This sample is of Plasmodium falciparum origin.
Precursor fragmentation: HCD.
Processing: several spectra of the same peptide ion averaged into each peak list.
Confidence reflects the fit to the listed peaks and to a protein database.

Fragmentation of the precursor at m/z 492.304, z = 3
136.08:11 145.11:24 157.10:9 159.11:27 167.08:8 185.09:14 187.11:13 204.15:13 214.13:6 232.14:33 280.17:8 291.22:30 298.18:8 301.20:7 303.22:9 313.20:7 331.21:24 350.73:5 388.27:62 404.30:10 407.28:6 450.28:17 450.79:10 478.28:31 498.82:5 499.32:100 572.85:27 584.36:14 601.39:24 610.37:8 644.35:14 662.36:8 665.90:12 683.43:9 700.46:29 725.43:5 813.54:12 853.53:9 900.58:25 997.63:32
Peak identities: whole tag at 145.11, int VG at 157.10, int PS-H2O at 167.08, int PS at 185.09, a1 at 204.15, int GR at 214.13, b1 at 232.14, int PSI-H2O at 280.17, y1 at 291.22, int PSI at 298.18, y4²⁺ at 301.20, a2 at 303.22, b2-H2O at 313.20, b2 at 331.21, y5²⁺ at 350.73, y2 at 388.27, y6²⁺ at 407.28, a3 at 450.28, y7²⁺ at 450.79, b3 at 478.28, y8²⁺ at 499.32, y9²⁺ at 572.85, y4-NH3 at 584.36, y4 at 601.39, int PSIVGR at 610.37, b5-H2O at 644.35, b5 at 662.36, y5-NH3 at 683.43, y5 at 700.46, y6 at 813.54, y7 at 900.58, y8 at 997.63
Rank 1: (itraq4)-SVFPSIVGRPK(itraq4)
Estimated confidence: almost certain, 99%
Modified residues: an iTRAQ 4-plex tag on the N-terminus and an iTRAQ 4-plex tag on K11; Formula: C63[13C]6H115N17[15N]2O16; Intensity explained: 87%; Bonds covered: 9 of 10; Protein: Actin-1 (ACT1, Q8I4X0); Position in protein: 30-40; Order not fixed by the main ion series: G8-R9